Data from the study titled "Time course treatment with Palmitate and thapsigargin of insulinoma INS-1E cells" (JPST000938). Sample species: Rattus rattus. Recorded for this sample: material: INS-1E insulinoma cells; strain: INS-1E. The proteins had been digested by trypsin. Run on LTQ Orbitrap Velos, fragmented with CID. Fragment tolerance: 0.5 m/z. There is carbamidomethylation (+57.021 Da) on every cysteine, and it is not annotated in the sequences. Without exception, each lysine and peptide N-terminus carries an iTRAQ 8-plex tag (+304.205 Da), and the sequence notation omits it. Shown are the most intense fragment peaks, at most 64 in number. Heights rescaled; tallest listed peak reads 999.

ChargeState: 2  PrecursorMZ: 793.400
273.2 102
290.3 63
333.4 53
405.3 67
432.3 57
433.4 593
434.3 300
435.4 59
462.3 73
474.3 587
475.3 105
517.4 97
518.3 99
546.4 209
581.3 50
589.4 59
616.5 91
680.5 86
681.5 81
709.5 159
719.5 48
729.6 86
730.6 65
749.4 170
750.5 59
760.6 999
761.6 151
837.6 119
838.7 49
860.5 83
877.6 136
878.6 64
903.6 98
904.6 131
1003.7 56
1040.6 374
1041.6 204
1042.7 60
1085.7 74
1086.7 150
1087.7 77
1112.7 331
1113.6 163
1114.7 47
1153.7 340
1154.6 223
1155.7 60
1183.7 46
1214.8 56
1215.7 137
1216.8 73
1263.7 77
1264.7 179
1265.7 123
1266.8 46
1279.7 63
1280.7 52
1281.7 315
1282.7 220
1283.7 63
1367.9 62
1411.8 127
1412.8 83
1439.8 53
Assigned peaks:
290.3 y2+
474.3 y4+
589.4 y5+
749.4 y6+
877.6 y7+
1040.6 y8+
1153.7 y9+
433.4 b1+
546.4 b2+
709.5 b3+
837.6 b4+
1112.7 b6+
1183.7 b7+
1411.8 b9+
273.2 y2-NH3+
860.5 y7-NH3+
1279.7 b8-NH3+
405.3 a1+
518.3 a2+
475.3 y4+ iso1
750.5 y6+ iso1
838.7 b4+ iso1
878.6 y7+ iso1
1041.6 y8+ iso1
1113.6 b6+ iso1
1154.6 y9+ iso1
1280.7 b8-NH3+ iso1
1412.8 b9+ iso1
Proposed sequence: QLYQCDAIDR, 99%
Formula: C60[13C]7H108N19[15N]O22S
Theoretical neutral mass: 1584.7873 Da
Bond coverage: 9 of 9
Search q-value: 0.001
Neutral mass: 1584.785 Da
Residues whose order the peaks leave open: none